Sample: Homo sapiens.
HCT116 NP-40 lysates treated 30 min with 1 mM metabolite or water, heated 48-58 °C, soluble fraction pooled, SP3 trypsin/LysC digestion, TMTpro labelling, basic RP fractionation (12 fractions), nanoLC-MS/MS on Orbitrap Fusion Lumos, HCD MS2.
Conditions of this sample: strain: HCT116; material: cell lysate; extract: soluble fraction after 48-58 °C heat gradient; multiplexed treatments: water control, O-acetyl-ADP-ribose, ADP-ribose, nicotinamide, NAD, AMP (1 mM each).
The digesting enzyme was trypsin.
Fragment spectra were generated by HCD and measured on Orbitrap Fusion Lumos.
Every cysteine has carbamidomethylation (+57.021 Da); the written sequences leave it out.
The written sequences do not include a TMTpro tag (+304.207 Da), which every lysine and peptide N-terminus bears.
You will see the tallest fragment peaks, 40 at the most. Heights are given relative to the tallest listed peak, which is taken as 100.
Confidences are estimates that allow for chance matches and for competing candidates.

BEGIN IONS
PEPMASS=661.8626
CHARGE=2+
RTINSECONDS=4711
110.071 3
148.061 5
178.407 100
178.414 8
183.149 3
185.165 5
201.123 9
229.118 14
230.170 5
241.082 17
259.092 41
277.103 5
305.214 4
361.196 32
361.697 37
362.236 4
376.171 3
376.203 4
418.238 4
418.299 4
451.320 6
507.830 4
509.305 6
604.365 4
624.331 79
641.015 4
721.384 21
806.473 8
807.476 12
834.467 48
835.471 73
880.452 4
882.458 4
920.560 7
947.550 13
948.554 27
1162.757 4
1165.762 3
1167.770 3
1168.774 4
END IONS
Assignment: GFDPLLVEE
Certainty: 99%
Modified residues: only the fixed ones | Precursor error: +1.2 ppm | Explained intensity: 37% | From protein: Ubiquitin-associated protein 1 (UBAP1, Q9NZ09) | Taxon: Homo sapiens | Precursor neutral mass: 1321.711 Da
Peak identities:
y1: 148.061
y2: 277.103
y3: 376.171
b1: 362.236
b2: 509.305
b3: 624.331
b4: 721.384
b5: 834.467
b6: 947.550
y2-H2O: 259.092
a5: 806.473
tag ion: 305.214